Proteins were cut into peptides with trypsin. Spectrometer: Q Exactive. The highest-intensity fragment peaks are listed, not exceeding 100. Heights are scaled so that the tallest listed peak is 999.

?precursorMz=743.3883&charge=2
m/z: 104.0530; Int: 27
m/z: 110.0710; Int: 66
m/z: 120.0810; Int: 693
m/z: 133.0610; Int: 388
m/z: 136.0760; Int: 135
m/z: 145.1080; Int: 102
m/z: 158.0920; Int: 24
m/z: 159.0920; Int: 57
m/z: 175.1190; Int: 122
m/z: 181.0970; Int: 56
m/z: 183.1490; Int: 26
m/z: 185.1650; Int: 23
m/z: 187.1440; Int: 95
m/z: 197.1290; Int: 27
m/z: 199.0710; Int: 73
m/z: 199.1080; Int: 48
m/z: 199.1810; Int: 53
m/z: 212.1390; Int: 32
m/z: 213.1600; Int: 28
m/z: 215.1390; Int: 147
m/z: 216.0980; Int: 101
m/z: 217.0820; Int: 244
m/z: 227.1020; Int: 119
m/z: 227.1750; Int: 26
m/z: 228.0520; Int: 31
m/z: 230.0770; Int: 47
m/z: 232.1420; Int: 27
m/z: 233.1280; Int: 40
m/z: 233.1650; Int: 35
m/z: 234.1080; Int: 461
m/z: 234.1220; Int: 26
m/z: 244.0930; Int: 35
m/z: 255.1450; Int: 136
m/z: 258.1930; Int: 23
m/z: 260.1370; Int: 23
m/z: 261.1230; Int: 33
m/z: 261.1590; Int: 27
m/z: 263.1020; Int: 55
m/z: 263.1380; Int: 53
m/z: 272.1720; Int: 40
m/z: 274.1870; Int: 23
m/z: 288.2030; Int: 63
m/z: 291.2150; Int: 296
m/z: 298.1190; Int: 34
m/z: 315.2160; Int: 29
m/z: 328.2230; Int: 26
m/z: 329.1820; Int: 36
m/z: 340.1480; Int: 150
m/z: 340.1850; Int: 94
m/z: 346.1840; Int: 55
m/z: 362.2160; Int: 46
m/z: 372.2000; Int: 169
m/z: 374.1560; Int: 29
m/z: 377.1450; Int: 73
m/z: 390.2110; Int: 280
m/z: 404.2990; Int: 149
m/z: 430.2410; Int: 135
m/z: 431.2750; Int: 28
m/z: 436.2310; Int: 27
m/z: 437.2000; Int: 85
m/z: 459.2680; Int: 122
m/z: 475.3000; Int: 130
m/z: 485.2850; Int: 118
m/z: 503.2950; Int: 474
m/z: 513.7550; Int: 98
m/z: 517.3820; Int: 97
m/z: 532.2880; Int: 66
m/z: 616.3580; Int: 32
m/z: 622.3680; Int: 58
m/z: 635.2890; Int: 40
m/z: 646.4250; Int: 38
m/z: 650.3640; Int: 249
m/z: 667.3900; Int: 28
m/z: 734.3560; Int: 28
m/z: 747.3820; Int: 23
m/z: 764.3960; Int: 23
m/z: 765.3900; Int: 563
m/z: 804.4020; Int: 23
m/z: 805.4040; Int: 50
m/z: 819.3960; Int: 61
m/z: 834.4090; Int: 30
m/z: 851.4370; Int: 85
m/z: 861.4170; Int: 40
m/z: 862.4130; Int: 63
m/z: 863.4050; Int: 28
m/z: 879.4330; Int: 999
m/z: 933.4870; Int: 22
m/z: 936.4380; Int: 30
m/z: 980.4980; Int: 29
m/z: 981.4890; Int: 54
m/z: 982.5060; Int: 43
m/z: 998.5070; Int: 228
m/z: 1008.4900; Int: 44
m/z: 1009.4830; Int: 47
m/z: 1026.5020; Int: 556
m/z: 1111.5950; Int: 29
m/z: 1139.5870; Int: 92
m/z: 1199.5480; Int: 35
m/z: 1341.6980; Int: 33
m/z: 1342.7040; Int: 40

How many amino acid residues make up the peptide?
Number of residues: 12.

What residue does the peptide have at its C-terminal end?
Residue: asparagine (N).

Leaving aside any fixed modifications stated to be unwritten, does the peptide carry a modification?
Yes. To report: an iTRAQ 4-plex tag on the N-terminus.

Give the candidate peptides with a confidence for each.
[iTRAQ4plex]-SGTIFDNFLITN
ID confidence: almost certain
Also possible: none

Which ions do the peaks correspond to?
120.08 [imm(F)], 133.06 [y1], 145.11 [intact tag], 187.14 [internal TI-CO], 197.13 [internal TI-H2O], 199.18 [internal LI-CO], 215.14 [internal TI], 216.10 [y2-H2O], 217.08 [y2-NH3], 227.18 [internal LI], 230.08 [internal DN], 232.14 [b1], 233.17 [internal IF-CO], 234.11 [y2], 261.16 [internal IF], 263.10 [internal FD], 328.22 [internal LIT], 329.18 [y3-H2O], 362.22 [a3], 372.20 [b3-H2O], 377.15 [internal FDN], 390.21 [b3], 475.30 [a4], 485.29 [b4-H2O], 503.30 [b4], 622.37 [a5], 650.36 [b5], 747.38 [b6-H2O], 765.39 [b6], 819.40 [y7-NH3], 851.44 [a7], 861.42 [b7-H2O], 862.41 [b7-NH3], 879.43 [b7], 998.51 [a8], 1008.49 [b8-H2O], 1009.48 [b8-NH3], 1026.50 [b8], 1111.60 [a9], 1139.59 [b9]

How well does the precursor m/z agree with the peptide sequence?
m/z (calc) = 743.3889; error = -0.8 ppm.